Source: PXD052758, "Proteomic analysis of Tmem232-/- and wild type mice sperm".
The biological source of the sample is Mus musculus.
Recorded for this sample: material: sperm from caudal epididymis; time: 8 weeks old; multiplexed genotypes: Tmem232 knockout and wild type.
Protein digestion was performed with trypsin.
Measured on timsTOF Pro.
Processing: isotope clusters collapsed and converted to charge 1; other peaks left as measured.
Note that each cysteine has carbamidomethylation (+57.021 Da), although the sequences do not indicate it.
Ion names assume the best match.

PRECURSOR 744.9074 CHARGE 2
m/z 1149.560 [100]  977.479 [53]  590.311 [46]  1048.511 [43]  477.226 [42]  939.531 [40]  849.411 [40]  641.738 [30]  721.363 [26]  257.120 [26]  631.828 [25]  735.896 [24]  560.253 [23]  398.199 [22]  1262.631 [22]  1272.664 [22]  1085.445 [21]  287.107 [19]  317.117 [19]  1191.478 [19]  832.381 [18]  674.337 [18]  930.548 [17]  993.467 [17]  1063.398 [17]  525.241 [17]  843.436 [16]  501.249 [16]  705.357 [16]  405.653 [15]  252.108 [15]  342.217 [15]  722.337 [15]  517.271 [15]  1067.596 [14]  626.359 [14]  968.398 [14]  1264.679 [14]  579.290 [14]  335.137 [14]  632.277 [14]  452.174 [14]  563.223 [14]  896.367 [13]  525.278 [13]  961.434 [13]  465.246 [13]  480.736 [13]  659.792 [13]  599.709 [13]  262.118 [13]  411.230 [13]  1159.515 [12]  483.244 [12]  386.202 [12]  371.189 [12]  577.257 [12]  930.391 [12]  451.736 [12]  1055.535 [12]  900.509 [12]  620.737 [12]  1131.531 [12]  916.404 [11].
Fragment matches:
477.226	y4
590.311	y5
721.363	y6
849.411	y7
977.479	y8
1048.511	y9
1149.560	y10
1262.631	y11
631.828	y11^2
832.381	y7-NH3
1131.531	y10-H2O
735.896	precursor-H2O^2
501.249	QQML internal
Proposed peptides:
1. LLLTAQQMLQDSK - 99%
Error: -1.0 ppm; Bond coverage: 8 of 12; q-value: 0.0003; Organism: Mus musculus; Order not fixed by the main ion series: Q10-K13